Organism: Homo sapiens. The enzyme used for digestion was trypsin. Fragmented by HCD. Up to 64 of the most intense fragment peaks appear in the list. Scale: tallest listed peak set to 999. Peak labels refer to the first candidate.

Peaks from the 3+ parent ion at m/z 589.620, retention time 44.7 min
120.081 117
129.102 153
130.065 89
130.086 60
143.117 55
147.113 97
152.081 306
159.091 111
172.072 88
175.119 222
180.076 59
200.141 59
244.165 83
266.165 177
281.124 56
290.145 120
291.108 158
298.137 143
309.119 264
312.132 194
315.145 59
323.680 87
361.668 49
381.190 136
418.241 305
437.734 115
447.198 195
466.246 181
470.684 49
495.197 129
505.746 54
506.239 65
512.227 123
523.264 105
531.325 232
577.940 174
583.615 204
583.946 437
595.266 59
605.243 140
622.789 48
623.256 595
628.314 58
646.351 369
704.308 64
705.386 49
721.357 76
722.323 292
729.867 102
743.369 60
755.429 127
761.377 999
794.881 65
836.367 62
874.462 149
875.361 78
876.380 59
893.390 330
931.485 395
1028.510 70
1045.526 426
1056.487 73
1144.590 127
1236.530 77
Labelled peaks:
- y1+ +R, 175.119
- y2+ +D, 290.145
- y3+ +K, 418.241
- y4+ +I, 531.325
- y4++, 266.165
- y5+ +D, 646.351
- y5++, 323.680
- y6+ +D, 761.377
- y6++, 381.190
- y7+ +L, 874.462
- y7++, 437.734
- y8+ +G, 931.485
- y8++, 466.246
- y9+ +N, 1045.526
- y9++, 523.264
- y10+ +V, 1144.590
- y12++ +WQ, 729.867
- b1+ +(ac)-H, 180.076
- b2+ +E, 309.119
- b3+ +W, 495.197
- b4+ +Q, 623.256
- b4++, 312.132
- b5+ +V, 722.323
- b5++, 361.668
- b6+ +N, 836.367
- b7+ +G, 893.390
- b7++, 447.198
- b10+ +LDD, 1236.530
- y6-H2O+, 743.369
- y9-NH3+, 1028.510
- y11-NH3++, 628.314
- y12-NH3++, 721.357
- b2-H2O+, 291.108
- b4-H2O+, 605.243
- b5-H2O+, 704.308
- a1+, 152.081
- a2+, 281.124
- precursor-H2O+++, 583.615
- precursor-NH3+++, 583.946
- int. NG, 172.072
- int. WQ, 315.145
- Imm-W, 159.091
First choice: (ac)-HEWQVNGLDDIKDR, 0.99
Mods: acetylation on the N-terminus | Elemental formula: C76H115N23O26 | Matched intensity: 82% | Backbone bonds with an ion: 13 of 13 | Taxon: Homo sapiens | Precursor neutral mass: 1765.838 Da | Order taken from the database: none